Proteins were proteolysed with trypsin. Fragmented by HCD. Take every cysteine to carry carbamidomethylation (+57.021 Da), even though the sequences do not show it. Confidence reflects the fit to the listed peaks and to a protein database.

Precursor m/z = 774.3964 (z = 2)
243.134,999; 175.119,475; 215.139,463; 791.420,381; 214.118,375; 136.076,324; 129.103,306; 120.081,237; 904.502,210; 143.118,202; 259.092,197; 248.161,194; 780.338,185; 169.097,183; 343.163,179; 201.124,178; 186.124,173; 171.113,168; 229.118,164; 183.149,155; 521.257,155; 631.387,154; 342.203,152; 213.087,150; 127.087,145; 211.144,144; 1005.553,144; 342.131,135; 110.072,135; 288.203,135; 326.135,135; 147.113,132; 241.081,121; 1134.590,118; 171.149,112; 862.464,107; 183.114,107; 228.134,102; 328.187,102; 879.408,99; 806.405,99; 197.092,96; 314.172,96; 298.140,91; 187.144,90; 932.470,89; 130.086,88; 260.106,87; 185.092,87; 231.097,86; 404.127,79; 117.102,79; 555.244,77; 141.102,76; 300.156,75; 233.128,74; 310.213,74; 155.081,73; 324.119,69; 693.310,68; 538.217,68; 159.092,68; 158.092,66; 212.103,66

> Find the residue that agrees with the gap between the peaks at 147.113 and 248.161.
Peak-to-peak difference 101.048; matches threonine (T), residue mass 101.048.

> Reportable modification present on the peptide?
No.

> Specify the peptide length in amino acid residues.
It contains 15 residues.

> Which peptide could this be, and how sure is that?
IEVVDLVSGDSGETK
Match probability: 0.99
Lower-ranked matches: none found

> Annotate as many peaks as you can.
b2 = 243.13; a2 = 215.14; y1-H2O = 129.10; y2 = 248.16; y8 = 780.34; y5 = 521.26; b3 = 342.20; y1 = 147.11; int. EVV = 328.19; y9 = 879.41; int. VVD = 314.17; y1-NH3 = 130.09; y7 = 693.31

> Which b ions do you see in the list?
b2 and b3.

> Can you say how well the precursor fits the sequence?
Theory gives m/z 774.3936; the error is then +3.6 ppm.

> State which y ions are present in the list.
y1, y2, y5, y7, y8 and y9.